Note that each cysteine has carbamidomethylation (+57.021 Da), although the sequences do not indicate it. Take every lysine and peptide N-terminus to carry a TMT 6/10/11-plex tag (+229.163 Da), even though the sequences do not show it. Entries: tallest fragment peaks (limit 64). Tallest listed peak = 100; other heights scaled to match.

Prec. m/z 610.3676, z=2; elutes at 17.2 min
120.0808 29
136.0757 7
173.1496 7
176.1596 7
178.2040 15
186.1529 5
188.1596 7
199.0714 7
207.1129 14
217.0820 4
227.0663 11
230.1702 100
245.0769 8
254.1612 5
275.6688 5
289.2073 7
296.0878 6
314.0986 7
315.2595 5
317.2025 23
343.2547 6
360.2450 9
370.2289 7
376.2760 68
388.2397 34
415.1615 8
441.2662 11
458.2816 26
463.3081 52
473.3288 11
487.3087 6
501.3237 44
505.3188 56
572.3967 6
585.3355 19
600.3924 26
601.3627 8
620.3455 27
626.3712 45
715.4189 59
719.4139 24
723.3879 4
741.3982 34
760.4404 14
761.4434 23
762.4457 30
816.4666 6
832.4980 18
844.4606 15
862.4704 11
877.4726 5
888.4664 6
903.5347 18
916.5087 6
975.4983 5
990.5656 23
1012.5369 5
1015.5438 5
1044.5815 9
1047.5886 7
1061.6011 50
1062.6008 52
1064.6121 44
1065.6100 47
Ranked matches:
#1 SALVDEK 0.99
Modifications: only the fixed ones | Chemical formula: C48[13C]8H96N10[15N]2O17 | Theoretical neutral mass: 1218.7225 Da | Matched intensity: 45% | Bond coverage: 6 of 6 | Protein match: Glutaredoxin-related protein 5, mitochondrial (Glrx5, Q80Y14) | Position in protein: 141-147 | Observed mass: 1218.721 Da | Residues the ladder does not order: none
Fragment annotation:
230.17: intact tag
376.28: y1
715.42: b5
505.32: y2
501.32: b3
388.24: b2
620.35: y3
600.39: b4
719.41: y4
317.20: b1
903.53: y6
832.50: y5
844.46: b6
473.33: a3
360.25: a2
601.36: prec-H2O 2+
370.23: b2-H2O
289.21: a1
487.31: y2-H2O
572.40: a4
816.47: a6

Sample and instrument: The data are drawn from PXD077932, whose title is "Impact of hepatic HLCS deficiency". Source species: Mus musculus. Conditions of this sample: run type: fraction series; material: liver; genotype: Hlcs floxed; time: 24 h fasted; tmt mix: eGFP-injected control and iCre-injected Hlcs liver knockout; fraction: 1. Cleaved with trypsin. Instrument: Orbitrap Fusion Lumos, HCD.